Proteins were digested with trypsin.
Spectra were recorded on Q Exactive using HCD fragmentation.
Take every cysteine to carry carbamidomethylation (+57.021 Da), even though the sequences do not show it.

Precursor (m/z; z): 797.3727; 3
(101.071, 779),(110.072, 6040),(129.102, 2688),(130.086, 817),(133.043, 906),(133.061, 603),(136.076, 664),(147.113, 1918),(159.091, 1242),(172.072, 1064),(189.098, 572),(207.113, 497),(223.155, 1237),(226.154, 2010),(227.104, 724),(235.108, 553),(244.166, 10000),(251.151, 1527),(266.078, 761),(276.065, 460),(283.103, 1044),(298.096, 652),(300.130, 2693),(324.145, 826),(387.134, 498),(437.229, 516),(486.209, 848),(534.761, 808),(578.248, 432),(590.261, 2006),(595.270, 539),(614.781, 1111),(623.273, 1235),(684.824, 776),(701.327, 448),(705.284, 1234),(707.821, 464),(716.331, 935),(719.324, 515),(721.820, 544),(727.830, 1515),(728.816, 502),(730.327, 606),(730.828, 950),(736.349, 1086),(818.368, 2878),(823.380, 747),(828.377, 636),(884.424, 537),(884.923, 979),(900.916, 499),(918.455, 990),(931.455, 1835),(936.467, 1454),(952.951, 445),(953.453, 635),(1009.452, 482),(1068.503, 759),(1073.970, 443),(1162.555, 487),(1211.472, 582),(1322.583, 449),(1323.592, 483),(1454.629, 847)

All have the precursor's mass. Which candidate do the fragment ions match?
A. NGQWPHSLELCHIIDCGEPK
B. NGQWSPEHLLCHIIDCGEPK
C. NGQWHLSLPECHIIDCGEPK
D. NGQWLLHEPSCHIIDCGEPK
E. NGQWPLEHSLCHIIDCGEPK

Answer C: NGQWHLSLPECHIIDCGEPK. Count the b and y ions that match: 19 for A, 19 for B, 26 for C, 19 for D and 19 for E.

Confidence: 99%
Fragment assignments:
y1	147.113
y2	244.166
y5	590.261
y6	705.284
y7	818.368
y8	931.455
y9	1068.503
y9 2+	534.761
y10 2+	614.781
y12	1454.629
y12 2+	727.830
y15 2+	884.424
y16 2+	952.951
b2	172.072
b3	300.130
b4	486.209
b5	623.273
b6	736.349
b7	823.380
b8	936.467
b10	1162.555
b11	1322.583
b12 2+	730.327
b15 2+	900.916
b17 2+	1009.452
b18 2+	1073.970
y1-H2O	129.102
y1-NH3	130.086
y2-H2O	226.154
b3-NH3	283.103
b6-NH3	719.324
b8-H2O	918.455
b12-NH3 2+	721.820
a5	595.270
int(HL-CO)	223.155
int(PE)	227.104
int(HL)	251.151
int(DC)	276.065
int(CH)	298.096
int(WH)	324.145
int(PEC)	387.134
int(WHL)	437.229
immonium Q	101.071
immonium H	110.072
immonium C(cam)	133.043
immonium W	159.091
b12 2+ 13C	730.828
y15 2+ 13C	884.923
y16 2+ 13C	953.453
b11 13C	1323.592